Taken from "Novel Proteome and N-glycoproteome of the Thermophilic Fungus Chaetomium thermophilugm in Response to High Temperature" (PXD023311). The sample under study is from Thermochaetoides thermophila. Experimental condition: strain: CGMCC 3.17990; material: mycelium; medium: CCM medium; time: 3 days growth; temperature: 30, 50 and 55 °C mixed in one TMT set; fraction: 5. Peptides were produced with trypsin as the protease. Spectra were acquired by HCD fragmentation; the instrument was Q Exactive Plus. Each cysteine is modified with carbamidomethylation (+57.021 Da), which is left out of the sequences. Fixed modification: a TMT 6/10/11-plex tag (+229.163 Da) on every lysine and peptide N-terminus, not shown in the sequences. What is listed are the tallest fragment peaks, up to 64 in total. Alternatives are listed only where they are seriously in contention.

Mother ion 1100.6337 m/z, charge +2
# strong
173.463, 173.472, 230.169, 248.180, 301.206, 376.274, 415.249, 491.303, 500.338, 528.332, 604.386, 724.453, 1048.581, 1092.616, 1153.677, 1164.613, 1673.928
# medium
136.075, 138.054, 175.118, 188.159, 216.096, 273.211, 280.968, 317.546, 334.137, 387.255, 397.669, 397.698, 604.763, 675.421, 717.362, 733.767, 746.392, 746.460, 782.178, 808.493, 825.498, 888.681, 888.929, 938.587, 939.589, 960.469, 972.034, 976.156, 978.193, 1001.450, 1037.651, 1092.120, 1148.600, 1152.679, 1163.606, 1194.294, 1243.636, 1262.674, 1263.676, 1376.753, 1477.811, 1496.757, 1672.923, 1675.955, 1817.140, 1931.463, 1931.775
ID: ANIPVTLVDSSQAALDK (confidence 0.99)
Modifications: only the fixed ones
Chemical formula: C91[13C]8H168N22[15N]2O31
Precursor error: +0.5 ppm
Explained intensity: 58%
Protein: 3-hydroxybutyryl-CoA dehydrogenase-like protein (CTHT_0029120, G0S824)
Location: 52-68
Organism: Chaetomium thermophilum
Precursor neutral mass: 2199.253 Da
Residues whose order the peaks leave open: P4-V5, S10-Q12
Ion assignments: {"376.274": "y(1)", "491.303": "y(2)", "604.386": "y(3)", "675.421": "y(4)", "746.460": "y(5)", "1048.581": "y(8)", "1163.606": "y(9)", "1262.674": "y(10)", "1672.923": "y(14)", "301.206": "b(1)", "415.249": "b(2)", "528.332": "b(3)", "724.453": "b(5)", "825.498": "b(6)", "938.587": "b(7)", "1037.651": "b(8)", "1152.679": "b(9)", "273.211": "a(1)", "387.255": "a(2)", "500.338": "a(3)", "1092.120": "prec-NH3++", "216.096": "internal SQ", "230.169": "intact tag", "939.589": "b(7) isotope", "1092.616": "prec-NH3++ isotope", "1153.677": "b(9) isotope", "1263.676": "y(10) isotope"}